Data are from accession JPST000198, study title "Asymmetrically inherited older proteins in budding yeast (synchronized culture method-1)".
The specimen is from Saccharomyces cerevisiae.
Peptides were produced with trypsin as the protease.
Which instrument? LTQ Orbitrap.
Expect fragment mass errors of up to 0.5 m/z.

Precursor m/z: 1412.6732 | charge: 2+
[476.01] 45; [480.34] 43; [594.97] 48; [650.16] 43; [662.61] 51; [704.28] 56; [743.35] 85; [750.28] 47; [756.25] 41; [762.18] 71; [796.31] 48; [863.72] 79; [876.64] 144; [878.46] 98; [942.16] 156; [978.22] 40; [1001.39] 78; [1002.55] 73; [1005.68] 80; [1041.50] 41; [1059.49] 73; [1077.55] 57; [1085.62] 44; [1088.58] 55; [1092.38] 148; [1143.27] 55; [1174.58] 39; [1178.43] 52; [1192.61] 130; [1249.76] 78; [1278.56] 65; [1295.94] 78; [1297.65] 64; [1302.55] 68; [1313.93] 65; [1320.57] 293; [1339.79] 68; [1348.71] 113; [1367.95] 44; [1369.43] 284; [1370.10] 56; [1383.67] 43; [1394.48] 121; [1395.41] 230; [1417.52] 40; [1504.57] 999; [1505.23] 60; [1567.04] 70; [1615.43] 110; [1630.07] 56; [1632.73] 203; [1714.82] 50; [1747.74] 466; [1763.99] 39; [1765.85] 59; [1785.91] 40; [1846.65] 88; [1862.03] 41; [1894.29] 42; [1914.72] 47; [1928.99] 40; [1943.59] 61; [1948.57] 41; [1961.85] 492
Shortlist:
  FSSILDSIDVDQPEWSELTSVEEAK - 99%
Modifications: none; Theoretical neutral mass: 2823.3338 Da; Explained intensity: 53%; Backbone bonds with an ion: 12 of 24; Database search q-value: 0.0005; Organism: Saccharomyces cerevisiae; Residues the ladder does not order: F1-S7, L18-V21, E22-K25
Ions assigned: y4 at 476.01, y12++ at 704.28, b7 at 750.28, y8 at 876.64, y9 at 1005.68, b10-H2O at 1059.49, b10 at 1077.55, y10 at 1092.38, b11-H2O at 1174.58, b11 at 1192.61, y11 at 1278.56, b12-H2O at 1302.55, b12 at 1320.57, b13 at 1417.52, y13 at 1504.57, y14 at 1632.73, b15-H2O at 1714.82, y15 at 1747.74, y16 at 1846.65, y17 at 1961.85